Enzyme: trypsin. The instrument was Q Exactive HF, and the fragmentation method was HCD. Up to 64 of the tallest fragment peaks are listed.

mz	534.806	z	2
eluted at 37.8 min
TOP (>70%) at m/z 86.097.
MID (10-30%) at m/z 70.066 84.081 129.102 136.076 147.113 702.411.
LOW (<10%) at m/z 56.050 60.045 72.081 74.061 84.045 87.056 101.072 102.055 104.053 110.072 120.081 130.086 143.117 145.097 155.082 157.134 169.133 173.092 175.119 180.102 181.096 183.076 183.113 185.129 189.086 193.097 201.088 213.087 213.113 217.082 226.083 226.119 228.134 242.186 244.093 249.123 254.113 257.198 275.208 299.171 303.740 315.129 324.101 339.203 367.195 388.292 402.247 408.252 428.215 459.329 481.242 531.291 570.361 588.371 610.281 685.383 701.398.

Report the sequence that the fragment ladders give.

The precursor appears at m/z 534.806 with charge 2+; its neutral mass is 1067.597 Da.

y-ion series, C-terminus onward, starting at 19.018 (water plus a proton):
y1 147.113: +128.095 = K
y2 275.208: +128.095 = K
y3 388.292: +113.084 = L/I
y4 459.329: +71.037 = A
y5 588.371: +129.042 = E
y6 702.411: +114.040 = N
Step from the last y ion to MH+: 366.19 = a stretch of undetermined residues

b ions: N-terminus first, starting mass one proton (1.007):
b? 183.076: +182.069 = a stretch of undetermined residues
b? 254.113: +71.037 = A
b? 367.195: +113.082 = L/I
b? 481.242: +114.047 = N
b? 610.281: +129.039 = E

What the steps support is [182.069 Da]ALNEALKK; they leave the rest open. L = Leu or Ile.

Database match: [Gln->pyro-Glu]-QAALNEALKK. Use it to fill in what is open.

182.069 = [Gln->pyro-Glu]-QA (calculated 182.069)
Calculated mass 1067.598 Da; observed 1067.597 Da.

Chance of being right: 99%
Explained peaks: 147.113 -> y1, 275.208 -> y2, 388.292 -> y3, 459.329 -> y4, 588.371 -> y5, 702.411 -> y6, 408.252 -> y7++, 183.076 -> b2, 254.113 -> b3, 367.195 -> b4, 481.242 -> b5, 610.281 -> b6, 129.102 -> y1-H2O, 130.086 -> y1-NH3, 257.198 -> y2-H2O, 570.361 -> y5-H2O, 685.383 -> y6-NH3, 84.045 -> a1, 155.082 -> a2, 226.119 -> a3, 339.203 -> a4, 157.134 -> internal-AL-CO, 173.092 -> internal-EA-CO, 185.129 -> internal-AL, 201.088 -> internal-EA, 226.083 -> internal-NE-H2O, 228.134 -> internal-LN, 242.186 -> internal-LK, 244.093 -> internal-NE, 299.171 -> internal-ALN, 315.129 -> internal-NEA, 428.215 -> internal-ALNE, 84.081 -> immonium K-NH3, 86.097 -> immonium L/I, 87.056 -> immonium N, 101.072 -> immonium Q, 102.055 -> immonium E